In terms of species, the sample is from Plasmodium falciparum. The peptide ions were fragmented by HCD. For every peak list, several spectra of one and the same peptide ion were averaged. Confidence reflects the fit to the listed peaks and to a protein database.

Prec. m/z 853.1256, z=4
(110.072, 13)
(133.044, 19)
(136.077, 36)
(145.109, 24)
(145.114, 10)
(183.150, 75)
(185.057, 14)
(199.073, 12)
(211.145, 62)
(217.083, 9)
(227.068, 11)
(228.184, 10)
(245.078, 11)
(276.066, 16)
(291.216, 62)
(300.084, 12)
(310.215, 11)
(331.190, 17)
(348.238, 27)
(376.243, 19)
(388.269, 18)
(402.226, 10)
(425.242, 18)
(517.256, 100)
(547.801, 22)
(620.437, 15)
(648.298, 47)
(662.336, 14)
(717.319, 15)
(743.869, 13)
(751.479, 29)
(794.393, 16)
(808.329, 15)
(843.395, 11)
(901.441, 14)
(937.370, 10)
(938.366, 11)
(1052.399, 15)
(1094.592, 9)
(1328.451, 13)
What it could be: {"(+144.10)-WADMC(+57.02)EDC(+57.02)DAPLVDTYNDNNDMK(+144.10)GK(+144.10)": "confident, 99%"}
Formula: C133[13C]9H217N36[15N]3O50S4 | Intensity explained: 88% | Bonds covered: 16 of 24 | Order not fixed by the main ion series: C8-L12, V13-D14, N17-D18, N19-D21
Fragment ions: 133.04 = imm. C(cam) | 136.08 = imm. Y | 145.11 = whole tag | 183.15 = int. PL-CO | 199.07 = int. DT-H2O | 211.15 = int. PL | 217.08 = int. DT | 227.07 = int. ED-H2O | 245.08 = int. ED | 276.07 = int. DC(+57.02) | 291.22 = y1 | 310.22 = int. PLV | 331.19 = b1 | 348.24 = y2 | 376.24 = y4(2+) | 402.23 = b2 | 425.24 = y5-NH3(2+) | 517.26 = b3 | 547.80 = y7(2+) | 620.44 = y3 | 648.30 = b4 | 662.34 = y9(2+) | 743.87 = y10(2+) | 751.48 = y4 | 794.39 = y11(2+) | 808.33 = b5 | 843.40 = y12-NH3(2+) | 901.44 = y13(2+) | 937.37 = b6 | 938.37 = b6+i | 1052.40 = b7 | 1094.59 = y7